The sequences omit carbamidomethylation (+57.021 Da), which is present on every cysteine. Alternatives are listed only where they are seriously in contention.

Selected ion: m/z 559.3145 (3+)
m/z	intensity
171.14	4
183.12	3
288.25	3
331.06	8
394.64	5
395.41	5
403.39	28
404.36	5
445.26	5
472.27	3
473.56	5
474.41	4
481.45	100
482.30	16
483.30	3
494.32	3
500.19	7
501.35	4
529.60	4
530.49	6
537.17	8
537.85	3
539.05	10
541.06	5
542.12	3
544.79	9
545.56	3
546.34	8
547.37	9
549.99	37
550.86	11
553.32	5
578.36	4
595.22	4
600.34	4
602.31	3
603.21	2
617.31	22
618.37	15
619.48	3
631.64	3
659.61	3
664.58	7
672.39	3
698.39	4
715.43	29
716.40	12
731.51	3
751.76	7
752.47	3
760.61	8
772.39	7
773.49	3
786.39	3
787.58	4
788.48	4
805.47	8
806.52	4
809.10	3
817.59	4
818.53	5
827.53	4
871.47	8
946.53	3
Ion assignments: y6²⁺ (403.39) | b4 (472.27) | y8²⁺ (481.45) | y3 (494.32) | y9²⁺ (539.05) | y4-NH3 (578.36) | b6 (600.34) | b7 (715.43) | b7 iso1 (716.40) | y14²⁺ (760.61) | b8 (772.39) | b8 iso1 (773.49) | y6-NH3 (788.48) | y6 (805.47) | y6 iso1 (806.52) | b9 (871.47)
Candidate: RTTLGAN(+0.98)GVPITYRR
Match probability: 99%
Also possible: none close
Chemical formula: C72H122N24O22 | Calculated mass: 1674.9166 Da | Precursor error: +3.1 ppm | Intensity explained: 45% | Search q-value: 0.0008 | Source protein: Uncharacterized protein (Tb11.01.6620, Q381T7) | Protein's organism: Trypanosoma brucei | Measured neutral mass: 1674.922 Da

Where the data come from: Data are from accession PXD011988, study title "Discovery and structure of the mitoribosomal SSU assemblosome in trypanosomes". Taxonomy: Trypanosoma brucei brucei TREU927. Sample conditions: strain: TREU927; material: affinity-purified mitoribosomal small subunit assembly intermediate. Digestion: trypsin. Acquired on LTQ Orbitrap Elite. Fragment masses are of low resolution, good to about 0.5 m/z.